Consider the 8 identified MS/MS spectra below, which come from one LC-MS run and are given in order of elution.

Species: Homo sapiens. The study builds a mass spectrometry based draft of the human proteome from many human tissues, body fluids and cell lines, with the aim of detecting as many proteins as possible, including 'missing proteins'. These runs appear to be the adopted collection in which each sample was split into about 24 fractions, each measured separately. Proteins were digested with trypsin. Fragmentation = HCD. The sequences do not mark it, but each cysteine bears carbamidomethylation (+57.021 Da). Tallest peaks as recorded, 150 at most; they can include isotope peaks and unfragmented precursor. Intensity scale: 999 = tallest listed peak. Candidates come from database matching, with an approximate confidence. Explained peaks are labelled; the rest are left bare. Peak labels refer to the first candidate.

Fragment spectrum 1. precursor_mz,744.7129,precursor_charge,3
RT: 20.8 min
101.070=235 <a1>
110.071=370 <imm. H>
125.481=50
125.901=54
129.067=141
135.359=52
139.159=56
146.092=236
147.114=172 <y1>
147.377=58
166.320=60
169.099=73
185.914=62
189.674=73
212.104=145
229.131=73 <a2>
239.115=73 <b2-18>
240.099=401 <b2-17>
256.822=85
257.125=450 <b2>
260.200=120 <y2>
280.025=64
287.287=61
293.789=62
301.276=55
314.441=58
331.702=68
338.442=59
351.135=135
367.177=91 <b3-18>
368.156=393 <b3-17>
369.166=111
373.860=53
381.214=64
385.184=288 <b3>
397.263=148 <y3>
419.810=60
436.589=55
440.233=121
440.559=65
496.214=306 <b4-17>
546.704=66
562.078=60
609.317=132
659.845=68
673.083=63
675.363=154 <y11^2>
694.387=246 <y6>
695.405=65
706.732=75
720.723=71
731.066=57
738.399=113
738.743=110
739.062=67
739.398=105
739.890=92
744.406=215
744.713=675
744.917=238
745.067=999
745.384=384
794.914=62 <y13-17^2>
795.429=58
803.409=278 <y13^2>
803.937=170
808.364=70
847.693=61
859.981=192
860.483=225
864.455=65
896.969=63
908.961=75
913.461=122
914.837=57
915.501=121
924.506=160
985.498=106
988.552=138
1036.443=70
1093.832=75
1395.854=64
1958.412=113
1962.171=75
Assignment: QQQQLQQQQQRDPEAHIK via the M+1 peak
Chance of being right: 90%
Backbone bonds with an ion: 8 of 17
Measured neutral mass: 2231.117 Da (M+1 peak)

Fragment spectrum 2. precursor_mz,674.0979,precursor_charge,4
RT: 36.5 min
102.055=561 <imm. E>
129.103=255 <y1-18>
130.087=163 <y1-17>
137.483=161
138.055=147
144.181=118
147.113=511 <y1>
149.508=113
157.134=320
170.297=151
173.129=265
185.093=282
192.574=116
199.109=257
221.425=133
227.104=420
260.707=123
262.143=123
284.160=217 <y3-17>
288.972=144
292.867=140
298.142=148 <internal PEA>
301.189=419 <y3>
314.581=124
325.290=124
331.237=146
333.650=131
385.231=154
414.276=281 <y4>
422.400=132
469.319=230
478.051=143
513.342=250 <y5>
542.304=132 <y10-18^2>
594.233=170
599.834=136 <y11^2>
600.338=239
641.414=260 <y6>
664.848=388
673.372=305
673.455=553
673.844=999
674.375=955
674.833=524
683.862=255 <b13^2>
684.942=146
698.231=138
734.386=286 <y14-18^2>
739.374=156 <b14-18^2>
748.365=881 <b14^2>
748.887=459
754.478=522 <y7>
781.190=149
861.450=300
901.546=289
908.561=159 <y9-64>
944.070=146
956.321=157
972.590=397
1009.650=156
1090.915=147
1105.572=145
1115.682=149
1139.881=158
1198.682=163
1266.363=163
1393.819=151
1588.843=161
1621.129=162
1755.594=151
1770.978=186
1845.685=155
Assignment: SGRARVHVSEEGTEPEAM[+15.9949]LQVLGPK
Chance of being right: 90%
Precursor error: +0.8 ppm
Backbone bonds with an ion: 8 of 24
Measured neutral mass: 2692.362 Da

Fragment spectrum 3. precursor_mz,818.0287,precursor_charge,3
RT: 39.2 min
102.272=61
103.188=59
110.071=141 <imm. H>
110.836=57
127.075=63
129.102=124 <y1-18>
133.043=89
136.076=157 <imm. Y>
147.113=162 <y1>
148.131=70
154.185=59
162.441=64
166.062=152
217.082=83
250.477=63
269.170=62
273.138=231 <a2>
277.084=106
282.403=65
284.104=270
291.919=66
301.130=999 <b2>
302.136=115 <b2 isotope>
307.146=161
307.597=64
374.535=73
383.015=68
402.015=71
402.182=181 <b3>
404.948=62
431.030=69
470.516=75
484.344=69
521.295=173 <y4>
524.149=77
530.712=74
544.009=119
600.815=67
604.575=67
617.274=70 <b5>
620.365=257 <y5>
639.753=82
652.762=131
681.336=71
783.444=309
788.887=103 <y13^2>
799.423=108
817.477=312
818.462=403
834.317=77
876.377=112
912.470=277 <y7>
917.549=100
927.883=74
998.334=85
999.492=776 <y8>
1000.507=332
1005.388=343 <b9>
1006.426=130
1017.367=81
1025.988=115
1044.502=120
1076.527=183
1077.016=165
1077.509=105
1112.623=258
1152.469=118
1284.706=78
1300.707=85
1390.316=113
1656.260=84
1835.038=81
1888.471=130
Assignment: YHTSQSGDEM[+15.9949]TSLSEYVSRMK
Chance of being right: 90%
Precursor error: -1.6 ppm
Backbone bonds with an ion: 10 of 20
Measured neutral mass: 2451.064 Da

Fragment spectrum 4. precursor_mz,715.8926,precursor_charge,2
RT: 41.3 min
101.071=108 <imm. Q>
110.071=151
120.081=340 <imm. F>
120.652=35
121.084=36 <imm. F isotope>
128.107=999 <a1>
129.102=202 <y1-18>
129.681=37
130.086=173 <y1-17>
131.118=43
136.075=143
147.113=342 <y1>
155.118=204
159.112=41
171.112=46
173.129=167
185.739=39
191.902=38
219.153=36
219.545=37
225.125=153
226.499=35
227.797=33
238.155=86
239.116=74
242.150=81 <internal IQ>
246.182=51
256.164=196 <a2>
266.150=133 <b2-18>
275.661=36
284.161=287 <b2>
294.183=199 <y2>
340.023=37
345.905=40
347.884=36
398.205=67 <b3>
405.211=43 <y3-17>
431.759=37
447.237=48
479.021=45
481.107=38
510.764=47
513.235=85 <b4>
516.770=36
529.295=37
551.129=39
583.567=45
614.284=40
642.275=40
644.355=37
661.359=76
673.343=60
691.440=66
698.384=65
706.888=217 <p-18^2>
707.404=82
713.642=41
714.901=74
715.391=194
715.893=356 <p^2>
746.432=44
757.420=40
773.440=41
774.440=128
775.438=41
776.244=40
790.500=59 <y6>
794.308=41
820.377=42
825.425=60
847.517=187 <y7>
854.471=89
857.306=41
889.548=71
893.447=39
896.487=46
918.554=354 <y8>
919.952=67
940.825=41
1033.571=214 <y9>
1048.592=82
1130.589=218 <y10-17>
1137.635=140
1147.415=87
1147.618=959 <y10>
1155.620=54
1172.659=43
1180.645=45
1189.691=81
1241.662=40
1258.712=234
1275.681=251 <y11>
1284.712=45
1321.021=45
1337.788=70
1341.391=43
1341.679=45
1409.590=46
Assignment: [+42.0106]-IQNDAGVRIQFK
Chance of being right: 99%
Precursor error: +2.0 ppm
Backbone bonds with an ion: 8 of 11
Measured neutral mass: 1429.771 Da

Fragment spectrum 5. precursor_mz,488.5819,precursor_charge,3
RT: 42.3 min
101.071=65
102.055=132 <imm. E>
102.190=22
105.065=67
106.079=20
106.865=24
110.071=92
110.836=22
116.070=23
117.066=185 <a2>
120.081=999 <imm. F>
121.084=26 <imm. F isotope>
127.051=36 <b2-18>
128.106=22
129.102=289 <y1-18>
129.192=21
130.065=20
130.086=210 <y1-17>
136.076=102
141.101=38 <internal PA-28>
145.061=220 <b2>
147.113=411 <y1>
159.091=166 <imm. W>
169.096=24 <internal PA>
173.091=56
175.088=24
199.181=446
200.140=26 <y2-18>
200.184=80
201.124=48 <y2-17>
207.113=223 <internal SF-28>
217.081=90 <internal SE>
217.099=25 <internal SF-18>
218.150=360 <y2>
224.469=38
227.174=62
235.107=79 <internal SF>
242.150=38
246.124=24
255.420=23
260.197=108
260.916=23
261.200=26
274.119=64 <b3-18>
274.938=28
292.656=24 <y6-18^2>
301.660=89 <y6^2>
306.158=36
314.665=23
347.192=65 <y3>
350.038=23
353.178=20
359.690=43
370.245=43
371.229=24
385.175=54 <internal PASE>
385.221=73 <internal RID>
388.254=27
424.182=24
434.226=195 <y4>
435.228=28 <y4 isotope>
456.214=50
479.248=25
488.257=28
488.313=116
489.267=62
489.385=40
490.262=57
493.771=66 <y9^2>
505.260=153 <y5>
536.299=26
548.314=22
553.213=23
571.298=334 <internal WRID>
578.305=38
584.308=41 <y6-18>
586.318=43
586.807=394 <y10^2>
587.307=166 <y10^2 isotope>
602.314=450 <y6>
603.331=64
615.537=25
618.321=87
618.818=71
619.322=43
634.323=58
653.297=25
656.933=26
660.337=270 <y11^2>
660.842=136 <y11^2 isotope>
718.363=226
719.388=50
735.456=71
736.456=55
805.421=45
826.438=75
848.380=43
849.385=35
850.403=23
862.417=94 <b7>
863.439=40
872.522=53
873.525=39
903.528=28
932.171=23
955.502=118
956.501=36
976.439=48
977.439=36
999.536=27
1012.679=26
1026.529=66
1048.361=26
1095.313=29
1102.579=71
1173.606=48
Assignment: GSFWRIDPASEAK
Chance of being right: 99%
Precursor error: +2.3 ppm
Backbone bonds with an ion: 9 of 12
Measured neutral mass: 1462.724 Da

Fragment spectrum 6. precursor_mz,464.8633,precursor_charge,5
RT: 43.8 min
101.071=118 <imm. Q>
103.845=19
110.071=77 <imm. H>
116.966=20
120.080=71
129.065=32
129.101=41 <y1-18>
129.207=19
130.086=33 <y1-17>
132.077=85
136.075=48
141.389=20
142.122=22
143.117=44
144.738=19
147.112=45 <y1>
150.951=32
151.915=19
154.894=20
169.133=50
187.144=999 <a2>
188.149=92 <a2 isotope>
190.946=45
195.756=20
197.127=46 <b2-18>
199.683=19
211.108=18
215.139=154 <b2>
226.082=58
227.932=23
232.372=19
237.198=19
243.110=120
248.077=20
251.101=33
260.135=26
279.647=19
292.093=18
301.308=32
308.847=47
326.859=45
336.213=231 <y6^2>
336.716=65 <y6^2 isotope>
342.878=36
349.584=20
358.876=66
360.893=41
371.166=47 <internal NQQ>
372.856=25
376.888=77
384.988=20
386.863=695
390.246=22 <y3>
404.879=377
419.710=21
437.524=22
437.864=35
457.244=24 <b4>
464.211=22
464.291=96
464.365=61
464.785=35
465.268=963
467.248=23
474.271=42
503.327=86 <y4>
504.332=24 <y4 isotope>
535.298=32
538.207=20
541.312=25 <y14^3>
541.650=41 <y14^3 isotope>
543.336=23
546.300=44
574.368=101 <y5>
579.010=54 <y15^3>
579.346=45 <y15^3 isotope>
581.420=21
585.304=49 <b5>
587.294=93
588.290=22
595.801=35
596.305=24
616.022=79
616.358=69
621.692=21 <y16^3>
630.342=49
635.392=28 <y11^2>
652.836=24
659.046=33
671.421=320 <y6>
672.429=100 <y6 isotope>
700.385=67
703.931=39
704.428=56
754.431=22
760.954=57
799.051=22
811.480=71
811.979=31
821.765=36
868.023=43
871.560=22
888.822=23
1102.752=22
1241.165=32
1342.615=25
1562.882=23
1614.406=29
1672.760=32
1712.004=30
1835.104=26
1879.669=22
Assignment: TLNQQLTNHIRESLPALRSK via the M+1 peak
Chance of being right: 90%
Backbone bonds with an ion: 10 of 19
Measured neutral mass: 2319.280 Da (M+1 peak)

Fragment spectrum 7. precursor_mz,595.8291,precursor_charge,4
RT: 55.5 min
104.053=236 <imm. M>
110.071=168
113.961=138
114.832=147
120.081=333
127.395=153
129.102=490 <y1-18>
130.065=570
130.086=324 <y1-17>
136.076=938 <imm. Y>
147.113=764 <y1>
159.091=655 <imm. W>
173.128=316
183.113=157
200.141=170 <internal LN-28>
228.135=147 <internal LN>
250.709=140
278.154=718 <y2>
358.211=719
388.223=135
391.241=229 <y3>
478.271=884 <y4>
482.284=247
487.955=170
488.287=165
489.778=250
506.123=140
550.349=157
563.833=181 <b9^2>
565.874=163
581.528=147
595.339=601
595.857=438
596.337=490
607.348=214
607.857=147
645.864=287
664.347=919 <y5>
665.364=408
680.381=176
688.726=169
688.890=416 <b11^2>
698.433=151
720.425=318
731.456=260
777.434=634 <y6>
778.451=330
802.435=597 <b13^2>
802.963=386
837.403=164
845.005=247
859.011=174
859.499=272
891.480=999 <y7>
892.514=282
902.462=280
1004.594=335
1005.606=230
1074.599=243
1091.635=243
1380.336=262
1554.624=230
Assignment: RTRIPYKPNYSLNLWSIMK
Chance of being right: 90%
Precursor error: -0.5 ppm
Backbone bonds with an ion: 9 of 18
Measured neutral mass: 2379.287 Da

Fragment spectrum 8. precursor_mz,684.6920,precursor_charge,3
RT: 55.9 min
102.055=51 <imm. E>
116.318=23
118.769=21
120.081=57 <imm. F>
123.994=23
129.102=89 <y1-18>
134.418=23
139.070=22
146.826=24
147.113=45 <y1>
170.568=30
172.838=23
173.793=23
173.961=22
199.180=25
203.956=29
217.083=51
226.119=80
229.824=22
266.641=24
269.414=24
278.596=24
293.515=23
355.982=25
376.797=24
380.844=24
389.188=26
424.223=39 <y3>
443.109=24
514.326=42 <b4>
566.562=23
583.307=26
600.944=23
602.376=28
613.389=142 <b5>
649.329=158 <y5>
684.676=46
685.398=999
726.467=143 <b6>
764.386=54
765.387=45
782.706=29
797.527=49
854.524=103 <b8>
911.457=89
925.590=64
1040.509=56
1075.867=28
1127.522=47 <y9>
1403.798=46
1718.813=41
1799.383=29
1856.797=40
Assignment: RLIMVLAGASEFDPQYNK
Chance of being right: 90%
Precursor error: +1.5 ppm
Backbone bonds with an ion: 8 of 17
Measured neutral mass: 2051.054 Da